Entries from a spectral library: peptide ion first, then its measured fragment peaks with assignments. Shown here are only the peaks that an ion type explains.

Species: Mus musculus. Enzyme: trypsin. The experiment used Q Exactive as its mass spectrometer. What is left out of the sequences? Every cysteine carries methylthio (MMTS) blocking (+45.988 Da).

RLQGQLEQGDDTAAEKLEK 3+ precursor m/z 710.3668
147.113	304 y1+
243.135	122 LE internal
258.145	150 y2-H2O+
292.170	125 b5++
389.239	140 y3+
398.251	319 b3+
445.253	111 y8++
455.274	125 b4+
517.337	217 y4+
583.332	999 b5+
644.307	141 y12-NH3++
646.384	212 y5+
668.425	266 a6+
696.416	785 b6+
717.416	366 y6+
788.454	316 y7+
797.467	220 a7+
825.459	949 b7+
889.509	229 y8+
953.513	209 b8+
1004.523	213 y9+
1119.549	132 y10+
1176.572	464 y11+
1287.613	228 y12-NH3+
Est. probability: 99%